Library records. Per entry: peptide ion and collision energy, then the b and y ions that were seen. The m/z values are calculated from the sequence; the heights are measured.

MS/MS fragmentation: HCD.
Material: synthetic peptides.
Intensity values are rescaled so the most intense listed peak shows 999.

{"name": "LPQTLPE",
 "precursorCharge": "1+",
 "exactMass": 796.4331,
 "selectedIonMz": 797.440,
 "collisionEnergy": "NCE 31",
 "ions": [[211.144, 120, "b2"], [245.113, 380, "y2"], [339.203, 130, "b3"], [358.197, 320, "y3"], [440.250, 999, "b4"], [553.334, 480, "b5"], [684.356, 50, "y6"]]}

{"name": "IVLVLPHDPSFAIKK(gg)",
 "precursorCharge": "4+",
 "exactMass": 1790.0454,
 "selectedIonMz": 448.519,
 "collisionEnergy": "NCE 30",
 "ions": [[213.160, 999, "b2"], [261.156, 180, "y1"], [326.244, 80, "b3"], [360.724, 30, "y5++"], [389.251, 190, "y2"], [425.312, 20, "b4"], [452.766, 30, "y7++"], [502.335, 110, "y3"], [510.280, 10, "y8++"], [573.372, 130, "y4"], [578.809, 330, "y9++"], [627.336, 679, "y10++"], [683.878, 270, "y11++"], [720.440, 70, "y5"], [733.412, 230, "y12++"], [789.954, 40, "y13++"], [807.472, 30, "y6"], [904.525, 320, "y7"], [1019.552, 130, "y8"], [1156.611, 30, "y9"], [1253.664, 30, "y10"]]}

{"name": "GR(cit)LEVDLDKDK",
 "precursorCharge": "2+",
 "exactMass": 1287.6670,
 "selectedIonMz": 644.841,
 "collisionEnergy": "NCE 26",
 "ions": [[147.113, 90, "y1"], [215.114, 559, "b2"], [262.140, 90, "y2"], [328.198, 260, "b3"], [390.235, 190, "y3"], [457.241, 100, "b4"], [481.245, 60, "y8++"], [505.262, 110, "y4"], [537.787, 589, "y9++"], [556.309, 40, "b5"], [616.330, 40, "y10++"], [618.346, 210, "y5"], [671.336, 30, "b6"], [733.373, 410, "y6"], [832.441, 450, "y7"], [899.447, 30, "b8"], [961.484, 669, "y8"], [1074.568, 999, "y9"], [1142.569, 40, "b10"]]}

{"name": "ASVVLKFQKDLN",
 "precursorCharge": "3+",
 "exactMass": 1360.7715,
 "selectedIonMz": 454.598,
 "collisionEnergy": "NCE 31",
 "ions": [[133.061, 290, "y1"], [159.076, 849, "b2"], [357.213, 200, "b4"], [446.748, 639, "y7++"], [489.267, 370, "y4"], [503.290, 999, "y8++"], [552.824, 879, "y9++"], [602.358, 390, "y10++"], [617.325, 310, "y5"], [645.874, 190, "y11++"], [764.394, 769, "y6"], [873.519, 190, "b8"], [892.489, 549, "y7"], [1005.573, 390, "y8"]]}

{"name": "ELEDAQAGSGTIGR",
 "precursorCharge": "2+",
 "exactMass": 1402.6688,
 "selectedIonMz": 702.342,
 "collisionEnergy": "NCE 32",
 "ions": [[175.119, 60, "y1"], [232.140, 190, "y2"], [243.134, 270, "b2"], [345.224, 80, "y3"], [372.177, 50, "b3"], [446.272, 50, "y4"], [487.203, 60, "b4"], [503.294, 180, "y5"], [558.241, 70, "b5"], [590.326, 170, "y6"], [647.347, 969, "y7"], [686.299, 30, "b6"], [718.384, 999, "y8"], [757.336, 20, "b7"], [846.443, 490, "y9"], [917.480, 270, "y10"], [1032.507, 300, "y11"], [1161.549, 220, "y12"]]}

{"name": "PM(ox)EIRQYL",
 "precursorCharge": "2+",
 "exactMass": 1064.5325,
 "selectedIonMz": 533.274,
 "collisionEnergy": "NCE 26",
 "ions": [[132.102, 120, "y1"], [245.095, 420, "b2"], [295.165, 100, "y2"], [322.165, 20, "b5++"], [374.138, 190, "b3"], [386.195, 310, "b6++"], [467.726, 869, "b7++"], [484.747, 70, "y7++"], [487.222, 100, "b4"], [579.325, 250, "y4"], [643.323, 90, "b5"], [692.409, 300, "y5"], [771.382, 180, "b6"], [821.452, 999, "y6"], [934.445, 100, "b7"], [968.487, 629, "y7"]]}

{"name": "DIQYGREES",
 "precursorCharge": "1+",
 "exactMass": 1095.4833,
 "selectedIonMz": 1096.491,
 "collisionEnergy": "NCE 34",
 "ions": [[229.118, 120, "b2"], [357.177, 370, "b3"], [364.135, 10, "y3"], [520.240, 90, "b4"], [577.262, 110, "b5"], [733.363, 150, "b6"], [740.321, 90, "y6"], [862.405, 70, "b7"], [868.380, 50, "y7"], [981.464, 999, "y8"], [991.448, 270, "b8"]]}

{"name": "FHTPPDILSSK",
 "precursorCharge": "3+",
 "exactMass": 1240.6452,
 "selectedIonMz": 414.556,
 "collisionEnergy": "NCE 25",
 "ions": [[147.113, 180, "y1"], [217.634, 110, "y4++"], [234.145, 270, "y2"], [242.121, 10, "b4++"], [274.176, 60, "y5++"], [285.135, 220, "b2"], [290.648, 30, "b5++"], [321.177, 939, "y3"], [348.161, 90, "b6++"], [380.216, 20, "y7++"], [386.182, 340, "b3"], [404.703, 20, "b7++"], [428.742, 20, "y8++"], [434.261, 999, "y4"], [483.235, 100, "b4"], [547.345, 270, "y5"], [662.372, 210, "y6"], [695.315, 559, "b6"], [759.425, 50, "y7"], [808.399, 250, "b7"]]}

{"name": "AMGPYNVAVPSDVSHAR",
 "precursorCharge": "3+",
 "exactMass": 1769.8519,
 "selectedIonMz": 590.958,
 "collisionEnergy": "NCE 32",
 "ions": [[175.119, 40, "y1"], [203.085, 90, "b2"], [235.627, 20, "y4++"], [246.156, 20, "y2"], [260.106, 40, "b3"], [285.161, 100, "y5++"], [342.675, 20, "y6++"], [383.215, 40, "y3"], [386.191, 40, "y7++"], [434.717, 969, "y8++"], [470.247, 170, "y4"], [484.251, 80, "y9++"], [519.770, 30, "y10++"], [569.315, 160, "y5"], [626.326, 20, "y12++"], [634.265, 50, "b6"], [684.342, 170, "y6"], [733.334, 70, "b7"], [771.374, 200, "y7"], [784.894, 20, "y15++"], [804.371, 50, "b8"], [850.415, 40, "y16++"], [868.427, 999, "y8"], [903.439, 20, "b9"], [967.496, 110, "y9"], [1038.533, 150, "y10"], [1137.601, 20, "y11"], [1251.644, 20, "y12"]]}

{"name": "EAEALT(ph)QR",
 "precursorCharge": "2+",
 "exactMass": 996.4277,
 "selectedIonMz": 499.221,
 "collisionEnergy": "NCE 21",
 "ions": [[175.119, 130, "y1"], [201.087, 330, "b2"], [299.141, 20, "y4++"], [303.178, 240, "y2"], [330.130, 160, "b3"], [334.660, 140, "y5++"], [399.181, 250, "y6++"], [401.167, 90, "b4"], [434.700, 90, "y7++"], [484.192, 999, "y3"], [514.251, 60, "b5"], [597.276, 699, "y4"], [668.313, 799, "y5"], [797.355, 320, "y6"], [868.392, 30, "y7"]]}

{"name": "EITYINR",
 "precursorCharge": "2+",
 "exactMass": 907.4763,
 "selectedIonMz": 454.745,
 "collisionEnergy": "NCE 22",
 "ions": [[175.119, 50, "y1"], [243.134, 180, "b2"], [283.158, 80, "y4++"], [289.162, 400, "y2"], [333.682, 350, "y5++"], [344.182, 30, "b3"], [390.224, 20, "y6++"], [402.246, 769, "y3"], [565.309, 500, "y4"], [666.357, 999, "y5"]]}

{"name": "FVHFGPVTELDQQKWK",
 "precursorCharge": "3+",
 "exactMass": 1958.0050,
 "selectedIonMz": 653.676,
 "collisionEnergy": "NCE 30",
 "ions": [[147.113, 351, "y1"], [247.144, 158, "b2"], [333.192, 438, "y2"], [343.176, 175, "b6++"], [359.206, 158, "y5++"], [384.203, 929, "b3"], [416.719, 158, "y6++"], [443.235, 88, "b8++"], [461.287, 210, "y3"], [473.261, 351, "y7++"], [531.271, 281, "b4"], [537.783, 35, "y8++"], [588.293, 491, "b5"], [589.346, 88, "y4"], [637.841, 35, "y10++"], [685.346, 53, "b6"], [686.367, 316, "y11++"], [714.878, 719, "y12++"], [717.404, 316, "y5"], [784.414, 508, "b7"], [788.412, 999, "y13++"], [832.431, 929, "y6"], [856.941, 684, "y14++"], [885.462, 158, "b8"], [906.957, 53, "b15++"], [945.515, 579, "y7"], [1014.504, 403, "b9"], [1074.558, 281, "y8"], [1127.588, 105, "b10"], [1175.605, 333, "y9"], [1242.615, 123, "b11"], [1428.748, 35, "y12"]]}

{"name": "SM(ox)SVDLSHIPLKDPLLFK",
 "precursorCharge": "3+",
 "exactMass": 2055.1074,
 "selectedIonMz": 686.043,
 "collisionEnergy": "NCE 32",
 "ions": [[147.113, 230, "y1"], [204.136, 20, "y3++"], [235.075, 709, "b2"], [294.181, 330, "y2"], [309.205, 10, "y5++"], [322.107, 190, "b3"], [407.265, 140, "y3"], [421.175, 20, "b4"], [430.766, 10, "y7++"], [437.192, 140, "b8++"], [487.308, 20, "y8++"], [493.734, 30, "b9++"], [535.834, 370, "y9++"], [536.202, 20, "b5"], [617.402, 909, "y5"], [649.286, 20, "b6"], [660.906, 40, "y11++"], [704.422, 130, "y12++"], [720.364, 40, "b13++"], [732.429, 140, "y6"], [736.318, 20, "b7"], [760.964, 100, "y13++"], [818.477, 280, "y14++"], [860.524, 110, "y7"], [868.011, 160, "y15++"], [881.974, 20, "b16++"], [911.527, 589, "y16++"], [973.608, 80, "y8"], [986.461, 50, "b9"], [1070.661, 999, "y9"], [1320.804, 20, "y11"], [1407.836, 20, "y12"]]}

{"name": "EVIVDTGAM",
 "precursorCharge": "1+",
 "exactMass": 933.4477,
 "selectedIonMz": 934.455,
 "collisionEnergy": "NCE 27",
 "ions": [[150.058, 50, "y1"], [221.095, 50, "y2"], [229.118, 689, "b2"], [278.117, 90, "y3"], [342.202, 999, "b3"], [379.165, 200, "y4"], [441.271, 220, "b4"], [494.192, 110, "y5"], [556.298, 170, "b5"], [593.260, 200, "y6"], [657.345, 180, "b6"], [706.344, 70, "y7"], [714.367, 160, "b7"], [785.404, 190, "b8"]]}